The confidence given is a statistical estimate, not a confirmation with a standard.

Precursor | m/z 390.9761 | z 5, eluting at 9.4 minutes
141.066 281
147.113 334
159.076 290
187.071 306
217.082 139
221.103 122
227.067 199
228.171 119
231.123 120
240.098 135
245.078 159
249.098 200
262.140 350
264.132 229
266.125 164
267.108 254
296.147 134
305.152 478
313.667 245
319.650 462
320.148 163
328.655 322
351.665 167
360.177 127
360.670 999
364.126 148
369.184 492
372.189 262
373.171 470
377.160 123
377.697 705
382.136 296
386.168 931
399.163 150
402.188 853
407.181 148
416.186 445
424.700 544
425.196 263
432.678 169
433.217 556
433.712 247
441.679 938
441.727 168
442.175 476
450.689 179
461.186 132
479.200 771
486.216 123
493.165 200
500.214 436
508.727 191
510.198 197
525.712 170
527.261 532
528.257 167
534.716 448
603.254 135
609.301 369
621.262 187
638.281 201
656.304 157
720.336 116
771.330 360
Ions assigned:
- 147.113: y1
- 159.076: Q(+0.98)G-CO internal
- 187.071: Q(+0.98)G internal
- 217.082: ED-CO internal
- 227.067: ED-H2O internal
- 228.171: b2
- 245.078: ED internal
- 249.098: HE-H2O internal
- 262.140: y2
- 264.132: y4++
- 266.125: HQ internal
- 267.108: HE internal
- 296.147: b5-H2O++
- 305.152: b5++
- 319.650: y5-H2O++
- 328.655: y5++
- 360.177: b6-H2O++
- 360.670: b6-NH3++
- 364.126: HED-H2O internal
- 369.184: b6++
- 372.189: y3-H2O
- 373.171: y3-NH3
- 377.160: y6-H2O++
- 382.136: HED internal
- 386.168: y6++
- 424.700: b7-NH3++
- 433.217: b7++
- 441.679: y7-H2O++
- 442.175: y7-NH3++
- 450.689: y7++
- 479.200: y8++
- 510.198: HEDQ internal
- 527.261: y4
- 534.716: y9-H2O++
- 609.301: b5
- 656.304: y5
- 720.336: b6-NH3
- 771.330: y6
Putative peptide: VKHEDQQQ(+0.98)GEDEHQDK, toss-up, 40%; VKHEDQQQGEDEHQDK picked at isotope +1, long shot, 35%; VKHEDQQ(+0.98)QGEDEHQDK, long shot, 15%
Protein: Beta-casein (CSN2, P05814) | Protein positions: 39-54 | Protein's organism: Homo sapiens

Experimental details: The biological material was derived from Homo sapiens. Protease for the digest: trypsin. These are HCD spectra.